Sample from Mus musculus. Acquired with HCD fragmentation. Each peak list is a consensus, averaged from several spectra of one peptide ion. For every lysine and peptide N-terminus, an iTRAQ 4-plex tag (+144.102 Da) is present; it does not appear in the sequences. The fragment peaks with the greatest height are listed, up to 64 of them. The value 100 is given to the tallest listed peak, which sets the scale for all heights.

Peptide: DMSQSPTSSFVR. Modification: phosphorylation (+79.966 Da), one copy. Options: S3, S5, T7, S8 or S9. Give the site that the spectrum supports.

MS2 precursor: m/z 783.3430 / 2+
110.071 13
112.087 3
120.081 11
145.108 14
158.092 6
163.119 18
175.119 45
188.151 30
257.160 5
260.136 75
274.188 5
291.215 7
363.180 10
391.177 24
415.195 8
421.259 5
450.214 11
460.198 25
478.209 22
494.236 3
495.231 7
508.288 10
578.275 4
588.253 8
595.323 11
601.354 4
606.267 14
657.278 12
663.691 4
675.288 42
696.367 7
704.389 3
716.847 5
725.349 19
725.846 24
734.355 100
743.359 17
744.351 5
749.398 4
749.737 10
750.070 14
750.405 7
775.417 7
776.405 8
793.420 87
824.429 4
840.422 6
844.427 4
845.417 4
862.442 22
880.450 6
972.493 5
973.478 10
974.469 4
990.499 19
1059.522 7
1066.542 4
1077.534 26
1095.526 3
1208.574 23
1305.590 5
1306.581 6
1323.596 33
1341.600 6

The modification sits at S5, so the peptide is DMSQS[Phospho]PTSSFVR. The fragment evidence, b3+ at 478.209 and b4+ at 606.267, agrees with S5 but not with S3. What is seen for y6+ at 696.367 and y7+ at 793.420 fits S5 and does not fit T7. The ion evidence from y5+ at 595.323, y6+ at 696.367 and y7+ at 793.420 matches a modified S5 and not a modification on S8.

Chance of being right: 0.99
Labelled peaks: prec-H3PO4++ (734.355), y7+ (793.420), b1+ (260.136), y1+ (175.119), b5-H3PO4+ (675.288), y10-H3PO4+ (1077.534), b3-H2O+ (460.198), b2+ (391.177), y11-H3PO4+ (1208.574), y8-H3PO4+ (862.442), b3+ (478.209), y9-H3PO4+ (990.499), b4+ (606.267), intact tag (145.108), a3+ (450.214), y5+ (595.323), immonium F (120.081), y4+ (508.288), a2+ (363.180), y10++ (588.253), y6+ (696.367), y7-H2O+ (775.417), y1-NH3+ (158.092), y3+ (421.259), y2-NH3+ (257.160), y2+ (274.188), a4+ (578.275), immonium R-NH3 (112.087)